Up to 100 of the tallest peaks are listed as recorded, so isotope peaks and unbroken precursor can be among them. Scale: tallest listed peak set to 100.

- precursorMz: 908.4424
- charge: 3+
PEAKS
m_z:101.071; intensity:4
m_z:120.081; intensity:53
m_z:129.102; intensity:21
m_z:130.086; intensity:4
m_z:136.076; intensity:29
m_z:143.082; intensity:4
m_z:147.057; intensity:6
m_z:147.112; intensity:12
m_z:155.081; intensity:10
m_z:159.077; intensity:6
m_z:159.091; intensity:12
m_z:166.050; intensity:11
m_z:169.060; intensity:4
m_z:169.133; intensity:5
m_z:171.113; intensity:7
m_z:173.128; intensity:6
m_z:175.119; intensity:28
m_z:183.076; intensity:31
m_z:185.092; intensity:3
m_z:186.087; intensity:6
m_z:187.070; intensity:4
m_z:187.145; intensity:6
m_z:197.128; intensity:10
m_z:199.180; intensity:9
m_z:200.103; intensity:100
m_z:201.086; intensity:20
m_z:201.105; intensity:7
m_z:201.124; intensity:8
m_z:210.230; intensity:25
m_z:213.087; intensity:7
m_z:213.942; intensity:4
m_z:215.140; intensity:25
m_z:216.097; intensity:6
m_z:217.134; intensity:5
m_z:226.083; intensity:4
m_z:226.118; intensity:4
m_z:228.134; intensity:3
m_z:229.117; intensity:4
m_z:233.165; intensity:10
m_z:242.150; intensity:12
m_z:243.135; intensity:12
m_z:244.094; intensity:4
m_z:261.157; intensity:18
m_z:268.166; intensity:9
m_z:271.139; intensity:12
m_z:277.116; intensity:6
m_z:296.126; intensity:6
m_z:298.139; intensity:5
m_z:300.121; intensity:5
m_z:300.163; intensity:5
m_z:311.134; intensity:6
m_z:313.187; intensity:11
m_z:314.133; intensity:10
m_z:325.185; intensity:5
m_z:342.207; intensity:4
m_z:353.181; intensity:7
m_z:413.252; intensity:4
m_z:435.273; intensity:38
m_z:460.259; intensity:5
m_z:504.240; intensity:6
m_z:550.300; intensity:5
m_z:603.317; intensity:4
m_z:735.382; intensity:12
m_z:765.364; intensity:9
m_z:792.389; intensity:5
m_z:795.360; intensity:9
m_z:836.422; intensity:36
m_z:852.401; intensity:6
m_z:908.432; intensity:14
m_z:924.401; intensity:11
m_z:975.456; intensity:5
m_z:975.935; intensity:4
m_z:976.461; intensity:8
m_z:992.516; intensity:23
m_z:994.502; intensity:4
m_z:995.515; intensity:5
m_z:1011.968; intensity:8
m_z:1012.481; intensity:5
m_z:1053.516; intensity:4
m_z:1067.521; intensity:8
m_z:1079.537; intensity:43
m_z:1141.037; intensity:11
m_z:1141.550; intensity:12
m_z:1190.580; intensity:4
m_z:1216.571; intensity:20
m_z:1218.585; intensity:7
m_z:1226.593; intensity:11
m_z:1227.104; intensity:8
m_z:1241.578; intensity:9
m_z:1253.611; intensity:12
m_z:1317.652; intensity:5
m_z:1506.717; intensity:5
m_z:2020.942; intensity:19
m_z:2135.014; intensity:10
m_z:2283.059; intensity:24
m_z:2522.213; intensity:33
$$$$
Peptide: AQAGLFLAMQYPSEISGVTNADFLR plus an aluminium ion in place of three protons (+23.958 Da), site not determined - probable, 90%
From protein: Vegetative protein 296 (sufC, P80866) | Taxon: Bacillus subtilis
Fragment matches:
- Q immonium, 101.071
- F immonium, 120.081
- Y immonium, 136.076
- int(AD-CO), 159.077
- int(GL), 171.113
- int(IS-CO), 173.128
- y1, 175.119
- b2-NH3, 183.076
- int(PS), 185.092
- int(NA), 186.087
- int(AD), 187.070
- b2, 200.103
- b2 iso1, 201.105
- int(IS), 201.124
- int(TN), 216.097
- int(AGL), 242.150
- b3, 271.139
- b4-NH3, 311.134
- y3, 435.273
- y4, 550.300
- y5-H2O, 603.317
- y6, 735.382
- y14++, 765.364
- y7, 836.422
- y17++, 976.461
- y9, 992.516
- y18++, 1011.968
- y10, 1079.537
- y22-NH3++, 1218.585
- y23-H2O++, 1253.611
- y24-H2O++, 1317.652
- y20, 2283.059

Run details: The sample was obtained from Bacillus subtilis subsp. subtilis str. 168. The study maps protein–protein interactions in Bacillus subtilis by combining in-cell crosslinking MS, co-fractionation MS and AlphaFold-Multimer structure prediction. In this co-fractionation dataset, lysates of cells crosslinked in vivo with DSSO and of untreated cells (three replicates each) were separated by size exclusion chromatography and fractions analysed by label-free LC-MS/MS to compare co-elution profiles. Proteolytic enzyme: trypsin. Run on Q Exactive.